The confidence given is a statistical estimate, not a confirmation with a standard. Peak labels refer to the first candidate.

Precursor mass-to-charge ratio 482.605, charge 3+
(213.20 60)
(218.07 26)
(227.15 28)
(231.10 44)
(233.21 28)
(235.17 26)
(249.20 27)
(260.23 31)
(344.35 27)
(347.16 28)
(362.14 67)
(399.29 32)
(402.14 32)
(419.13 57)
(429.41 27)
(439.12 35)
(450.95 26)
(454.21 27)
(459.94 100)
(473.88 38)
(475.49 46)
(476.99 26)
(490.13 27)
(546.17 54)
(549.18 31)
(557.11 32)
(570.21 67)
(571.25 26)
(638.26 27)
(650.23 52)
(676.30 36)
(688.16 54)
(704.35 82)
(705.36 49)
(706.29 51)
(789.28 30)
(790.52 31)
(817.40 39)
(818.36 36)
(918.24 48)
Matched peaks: {"y2 +AK": 218.07, "y4 +LA": 402.14, "y5 +F": 549.18, "y8^2 +PET": 439.12, "b5": 570.21, "y6 or b12^2": 650.23, "b5 isotope": 571.25}
Top candidate: KVLNDPETFLAAK
Match probability: 90%
Other contenders: none in contention
PTMs: none | Calculated monoisotopic mass: 1444.7926 Da | Cleavages seen: 4 of 12 | Neutral mass: 1444.793 Da | Residues the ladder does not order: K1-D5, P6-T8, L10-A11, A12-K13

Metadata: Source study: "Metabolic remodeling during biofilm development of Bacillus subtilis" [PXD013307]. Organism: Bacillus subtilis subsp. subtilis NCIB 3610 = ATCC 6051 = DSM 10. Experimental condition: strain: NCIB 3610; material: pellicle biofilm cells; time: 28 h. Proteins were cut into peptides with trypsin. For these spectra the fragmentation method was HCD. MS2 resolution: low (0.5 m/z tolerance).